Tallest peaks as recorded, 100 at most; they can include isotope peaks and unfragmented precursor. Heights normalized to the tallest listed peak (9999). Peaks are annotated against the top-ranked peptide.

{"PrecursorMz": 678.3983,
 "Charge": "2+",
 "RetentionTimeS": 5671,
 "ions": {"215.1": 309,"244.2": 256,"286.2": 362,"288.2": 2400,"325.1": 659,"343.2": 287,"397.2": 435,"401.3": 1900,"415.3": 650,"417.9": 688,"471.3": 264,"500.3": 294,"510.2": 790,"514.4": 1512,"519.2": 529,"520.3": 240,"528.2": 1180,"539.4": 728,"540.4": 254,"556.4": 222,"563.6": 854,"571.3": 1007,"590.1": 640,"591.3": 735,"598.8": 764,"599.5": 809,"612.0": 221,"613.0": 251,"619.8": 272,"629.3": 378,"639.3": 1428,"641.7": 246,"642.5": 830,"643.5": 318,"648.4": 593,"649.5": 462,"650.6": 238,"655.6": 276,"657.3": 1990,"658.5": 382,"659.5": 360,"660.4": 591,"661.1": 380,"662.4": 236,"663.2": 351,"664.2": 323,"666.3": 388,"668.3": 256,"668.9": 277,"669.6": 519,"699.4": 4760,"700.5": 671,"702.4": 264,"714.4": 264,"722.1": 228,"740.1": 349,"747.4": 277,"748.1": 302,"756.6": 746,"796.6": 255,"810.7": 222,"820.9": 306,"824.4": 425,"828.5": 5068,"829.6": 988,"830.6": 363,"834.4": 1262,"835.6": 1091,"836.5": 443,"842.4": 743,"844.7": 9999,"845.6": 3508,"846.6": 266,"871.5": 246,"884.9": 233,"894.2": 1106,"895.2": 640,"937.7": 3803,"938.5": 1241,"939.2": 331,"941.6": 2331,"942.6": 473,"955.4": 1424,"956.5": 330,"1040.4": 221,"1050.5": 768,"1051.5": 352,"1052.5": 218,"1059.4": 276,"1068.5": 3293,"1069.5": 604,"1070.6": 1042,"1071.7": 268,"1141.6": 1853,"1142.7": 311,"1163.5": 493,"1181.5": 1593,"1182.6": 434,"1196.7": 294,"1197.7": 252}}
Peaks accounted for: 288.2 y2, 401.3 y3, 514.4 y4, 642.5 y5, 699.4 y6, 828.5 y7, 941.6 y8, 1070.6 y9, 1141.6 y10, 571.3 y10²⁺, 215.1 b2, 286.2 b3, 415.3 b4, 528.2 b5, 657.3 b6, 714.4 b7, 842.4 b8, 955.4 b9, 1068.5 b10, 1181.5 b11, 397.2 b4-H2O, 510.2 b5-H2O, 639.3 b6-H2O, 824.4 b8-H2O, 1050.5 b10-H2O, 500.3 a5, 629.3 a6, 643.5 y5 iso1, 658.5 b6 iso1, 700.5 y6 iso1, 829.6 y7 iso1, 942.6 y8 iso1, 956.5 b9 iso1, 1069.5 b10 iso1, 1071.7 y9 iso1, 1142.7 y10 iso1, 1182.6 b11 iso1
First choice: TLAEIEGQLILR
How sure: secure
Could also be: none close
Share of listed intensity explained: 50%; Backbone bonds with an ion: 10 of 11; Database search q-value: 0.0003; Protein match: Lipoxygenase (KIW84_045830, A0A9D4XK01); Position in protein: 844-855; Organism: Pisum sativum; Observed mass: 1354.782 Da; Order not fixed by the main ion series: T1-L2

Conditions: Species: Lathyrus oleraceus. The study compares root proteome responses of a highly symbiotically responsive pea genotype (k-8274) and a low-responsive genotype (k-3358) grown in non-sterile soil. Plants were left uninoculated, given mineral nitrogen, inoculated with rhizobia, or co-inoculated with rhizobia and arbuscular mycorrhizal fungi, and roots were harvested after four weeks. This deposit holds only a subset of runs (control and rhizobia plus AMF). Sample details: strain: k-3358 (low responsive); material: root; treatment: non-inoculated control; time: 4 weeks growth; medium: non-sterile soil. Peptides were produced with trypsin as the protease. The spectra come from LTQ Orbitrap, and fragmentation was by CID. The fragment scans are low resolution (about ±0.5 m/z).